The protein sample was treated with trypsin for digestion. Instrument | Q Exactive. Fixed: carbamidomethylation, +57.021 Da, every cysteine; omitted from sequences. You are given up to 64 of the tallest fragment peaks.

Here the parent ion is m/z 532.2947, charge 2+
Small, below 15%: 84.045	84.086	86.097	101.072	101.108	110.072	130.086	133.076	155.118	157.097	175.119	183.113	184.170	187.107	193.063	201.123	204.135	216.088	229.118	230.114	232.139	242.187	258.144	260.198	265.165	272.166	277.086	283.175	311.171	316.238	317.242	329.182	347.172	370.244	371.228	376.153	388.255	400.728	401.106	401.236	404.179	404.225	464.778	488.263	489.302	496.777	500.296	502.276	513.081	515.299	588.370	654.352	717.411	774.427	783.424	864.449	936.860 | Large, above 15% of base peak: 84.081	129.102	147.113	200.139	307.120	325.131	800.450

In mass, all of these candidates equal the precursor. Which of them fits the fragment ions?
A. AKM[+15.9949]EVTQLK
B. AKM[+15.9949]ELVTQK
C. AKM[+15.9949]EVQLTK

Best fit: A
Totals of matched b and y ions: 10 for A, 7 for B and 8 for C.

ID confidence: 0.99
Explained peaks: 84.045 E-18 immonium, 84.081 K-17 immonium, 86.097 L/I immonium, 101.072 Q immonium, 101.108 K immonium, 129.102 y1-18, 130.086 y1-17, 147.113 y1, 183.113 b2-17, 200.139 b2, 242.187 y2-18, 260.198 y2, 283.175 b3-64, 311.171 VTQ-18 internal, 329.182 VTQ internal, 347.172 b3, 370.244 y3-18, 371.228 y3-17, 376.153 M[+15.9949]EV internal, 388.255 y3, 464.778 y8-64^2+, 488.263 y8-17^2+, 489.302 y4, 496.777 y8^2+, 500.296 prec-64^2+, 588.370 y5, 717.411 y6, 800.450 y7-64, 864.449 y7